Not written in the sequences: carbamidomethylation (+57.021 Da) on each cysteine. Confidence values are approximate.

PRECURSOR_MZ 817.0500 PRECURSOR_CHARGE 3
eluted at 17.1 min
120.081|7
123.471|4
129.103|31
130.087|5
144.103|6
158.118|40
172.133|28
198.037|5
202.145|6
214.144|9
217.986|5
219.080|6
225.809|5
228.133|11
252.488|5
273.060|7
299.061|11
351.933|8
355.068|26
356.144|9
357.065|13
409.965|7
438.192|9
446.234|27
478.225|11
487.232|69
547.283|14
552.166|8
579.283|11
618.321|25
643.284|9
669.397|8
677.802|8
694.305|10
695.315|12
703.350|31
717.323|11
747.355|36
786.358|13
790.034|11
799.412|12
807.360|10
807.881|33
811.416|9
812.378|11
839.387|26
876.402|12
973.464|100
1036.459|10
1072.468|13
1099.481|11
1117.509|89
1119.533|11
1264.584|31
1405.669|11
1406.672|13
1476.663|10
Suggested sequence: AM[Oxidation]KPPGGESSNLFGSPEEATPSSR [90%]
Modifications: oxidation on M2; Calculated monoisotopic mass: 2448.1227 Da; Mass error: +2.2 ppm; Share of listed intensity explained: 50%; Backbone bonds with an ion: 11 of 23; Source protein: Jupiter microtubule associated homolog 2 (JPT2, Q9H910); Observed mass: 2448.128 Da
Annotated peaks:
120.081|7 <immonium F>
123.471|4 <?>
129.103|31 <?>
130.087|5 <?>
144.103|6 <?>
158.118|40 <?>
172.133|28 <?>
198.037|5 <?>
202.145|6 <?>
214.144|9 <?>
217.986|5 <?>
219.080|6 <b2>
225.809|5 <?>
228.133|11 <NL internal>
252.488|5 <?>
273.060|7 <?>
299.061|11 <?>
351.933|8 <?>
355.068|26 <?>
356.144|9 <PEE internal>
357.065|13 <?>
409.965|7 <?>
438.192|9 <?>
446.234|27 <y4>
478.225|11 <y9-H2O^2>
487.232|69 <y9^2>
547.283|14 <y5>
552.166|8 <?>
579.283|11 <?>
618.321|25 <y6>
643.284|9 <?>
669.397|8 <?>
677.802|8 <?>
694.305|10 <?>
695.315|12 <b14^2>
703.350|31 <?>
717.323|11 <?>
747.355|36 <y7>
786.358|13 <?>
790.034|11 <?>
799.412|12 <?>
807.360|10 <?>
807.881|33 <?>
811.416|9 <?>
812.378|11 <?>
839.387|26 <?>
876.402|12 <y8>
973.464|100 <y9>
1036.459|10 <?>
1072.468|13 <b11>
1099.481|11 <y11-H2O>
1117.509|89 <y11>
1119.533|11 <?>
1264.584|31 <y12>
1405.669|11 <?>
1406.672|13 <?>
1476.663|10 <b15>

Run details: The sample analysed here came from Homo sapiens. The sample: run type: fraction series; strain: HEK293; material: cells; fraction: 07. Proteolysis was carried out with trypsin. The peptide ions were fragmented by HCD.